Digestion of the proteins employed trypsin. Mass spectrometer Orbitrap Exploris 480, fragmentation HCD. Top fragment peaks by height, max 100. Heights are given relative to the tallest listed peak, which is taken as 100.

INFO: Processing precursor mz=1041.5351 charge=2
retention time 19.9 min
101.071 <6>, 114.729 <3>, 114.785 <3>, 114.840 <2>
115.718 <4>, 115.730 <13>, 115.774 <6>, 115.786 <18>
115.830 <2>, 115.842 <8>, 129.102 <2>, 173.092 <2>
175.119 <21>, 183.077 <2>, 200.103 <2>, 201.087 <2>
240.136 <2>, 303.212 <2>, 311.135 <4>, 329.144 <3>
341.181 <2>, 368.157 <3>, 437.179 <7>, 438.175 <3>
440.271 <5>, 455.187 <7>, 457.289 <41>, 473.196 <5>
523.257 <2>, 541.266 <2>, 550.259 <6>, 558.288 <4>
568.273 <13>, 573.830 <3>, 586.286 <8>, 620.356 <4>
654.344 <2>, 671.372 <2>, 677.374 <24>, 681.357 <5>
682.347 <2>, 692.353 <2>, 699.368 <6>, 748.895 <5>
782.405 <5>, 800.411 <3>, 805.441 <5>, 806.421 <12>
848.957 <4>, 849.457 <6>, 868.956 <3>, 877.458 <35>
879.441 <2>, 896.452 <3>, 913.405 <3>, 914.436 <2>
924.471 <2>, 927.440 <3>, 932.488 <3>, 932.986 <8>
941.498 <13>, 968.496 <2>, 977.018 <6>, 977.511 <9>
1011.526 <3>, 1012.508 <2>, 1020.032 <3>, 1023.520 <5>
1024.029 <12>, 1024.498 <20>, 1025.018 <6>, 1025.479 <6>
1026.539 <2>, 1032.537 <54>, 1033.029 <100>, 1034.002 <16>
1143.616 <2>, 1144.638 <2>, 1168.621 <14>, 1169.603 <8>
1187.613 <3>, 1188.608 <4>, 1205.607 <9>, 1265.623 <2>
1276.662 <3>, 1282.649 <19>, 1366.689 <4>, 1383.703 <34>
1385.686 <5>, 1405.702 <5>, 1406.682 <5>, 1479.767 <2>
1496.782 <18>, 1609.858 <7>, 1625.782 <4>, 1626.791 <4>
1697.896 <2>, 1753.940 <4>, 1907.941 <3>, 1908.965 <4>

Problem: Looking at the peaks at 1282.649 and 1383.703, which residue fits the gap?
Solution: The two peaks differ by 101.054; this matches threonine (T), residue mass 101.048.

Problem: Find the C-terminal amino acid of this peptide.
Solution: Arginine [R].

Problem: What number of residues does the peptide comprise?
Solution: A total of 19 residues.

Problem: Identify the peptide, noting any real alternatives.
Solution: EAQGSLLTNKYAEGYPGKR
Match confidence: 99%

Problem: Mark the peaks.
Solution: 175.119 (y1); 303.212 (y2); 457.289 (y4); 620.356 (y5); 677.374 (y6); 806.421 (y7); 877.458 (y8); 1168.621 (y10); 1282.649 (y11); 1383.703 (y12); 692.353 (y12++); 1496.782 (y13); 748.895 (y13++); 1609.858 (y14); 805.441 (y14++); 848.957 (y15++); 1753.940 (y16); 941.498 (y17++); 977.018 (y18++); 201.087 (b2); 329.144 (b3); 473.196 (b5); 586.286 (b6); 699.368 (b7); 800.411 (b8); 1205.607 (b11); 1276.662 (b12); 1405.702 (b13); 1625.782 (b15); 1907.941 (b18); 1265.623 (y11-NH3); 1366.689 (y12-NH3); 1479.767 (y13-NH3); 868.956 (y16-NH3++); 932.488 (y17-H2O++); 932.986 (y17-NH3++); 968.496 (y18-NH3++); 183.077 (b2-H2O); 311.135 (b3-H2O); 368.157 (b4-H2O); 455.187 (b5-H2O); 568.273 (b6-H2O); 681.357 (b7-H2O); 682.347 (b7-NH3); 782.405 (b8-H2O); 896.452 (b9-H2O); 1187.613 (b11-H2O); 1188.608 (b11-NH3); 173.092 (a2); 558.288 (a6); 671.372 (a7); 1032.537 (precursor-H2O++); 1033.029 (precursor-NH3++); 200.103 (AQ internal); 101.071 (Q immonium); 849.457 (y15++ iso1); 977.511 (y18++ iso1); 1626.791 (b15 iso1)

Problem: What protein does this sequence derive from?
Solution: Serine hydroxymethyltransferase (glyA, B2UM06), residues 190 to 208.

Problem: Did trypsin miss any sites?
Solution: Uncut after K10 and K18; total 2.